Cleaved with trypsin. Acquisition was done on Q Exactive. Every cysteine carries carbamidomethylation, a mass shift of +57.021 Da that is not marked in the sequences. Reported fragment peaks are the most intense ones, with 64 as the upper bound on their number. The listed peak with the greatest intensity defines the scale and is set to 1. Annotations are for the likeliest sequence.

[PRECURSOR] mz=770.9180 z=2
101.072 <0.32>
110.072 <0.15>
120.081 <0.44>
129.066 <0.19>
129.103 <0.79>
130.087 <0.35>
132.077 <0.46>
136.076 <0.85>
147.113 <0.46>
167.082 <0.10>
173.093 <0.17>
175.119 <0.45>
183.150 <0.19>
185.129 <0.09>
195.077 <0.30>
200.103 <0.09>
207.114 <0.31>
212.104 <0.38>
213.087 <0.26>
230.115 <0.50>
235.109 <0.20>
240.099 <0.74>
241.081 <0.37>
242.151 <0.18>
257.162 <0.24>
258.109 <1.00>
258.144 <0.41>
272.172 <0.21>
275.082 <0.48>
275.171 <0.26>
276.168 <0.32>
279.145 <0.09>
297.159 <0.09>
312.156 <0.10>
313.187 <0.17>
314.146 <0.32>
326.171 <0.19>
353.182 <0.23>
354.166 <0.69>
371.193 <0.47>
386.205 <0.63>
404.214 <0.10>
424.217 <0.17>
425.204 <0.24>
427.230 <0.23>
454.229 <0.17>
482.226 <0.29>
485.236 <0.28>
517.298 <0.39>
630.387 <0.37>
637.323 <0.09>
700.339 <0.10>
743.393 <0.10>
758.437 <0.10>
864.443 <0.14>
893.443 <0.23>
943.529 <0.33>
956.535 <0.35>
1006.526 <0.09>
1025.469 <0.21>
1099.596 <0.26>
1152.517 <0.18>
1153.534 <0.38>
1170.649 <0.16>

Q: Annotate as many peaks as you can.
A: b2 (258.109), y1-H2O (129.103), b2-H2O (240.099), b3-NH3 (354.166), y3-H2O (386.205), a2 (230.115), b3 (371.193), y1 (147.113), y2-NH3 (258.144), y4 (517.298), b2-NH3 (241.081), y5 (630.387), y1-NH3 (130.087), y8 (943.529), a1 (101.072), int(NAQ) (314.146), b5-NH3 (482.226), y2 (275.171), b4-NH3 (425.204), y2-H2O (257.162), b3-H2O (353.182), int(NAQL) (427.230), b9-H2O (893.443), int(AG) (129.066), int(QL) (242.151), int(AQL) (313.187), b4-H2O (424.217), y11 (1170.649), y6 (758.437), y3 (404.214), int(LA) (185.129), b10-H2O (1006.526), int(AQ) (200.103)

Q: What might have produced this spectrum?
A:
* QELAGVNAQLIEQK - 99%

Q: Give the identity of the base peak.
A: It is b2 at m/z 258.109: the first 2 residues (QE), charge 1+.

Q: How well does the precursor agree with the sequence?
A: The calculated value is m/z 770.9201, and the resulting error is -2.7 ppm.

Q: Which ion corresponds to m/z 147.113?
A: Peak at m/z 147.113, assigned y1: the last residue (K), charge 1+.

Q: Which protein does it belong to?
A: histidine kinase (os-1, Q1K908), residues 135 to 148.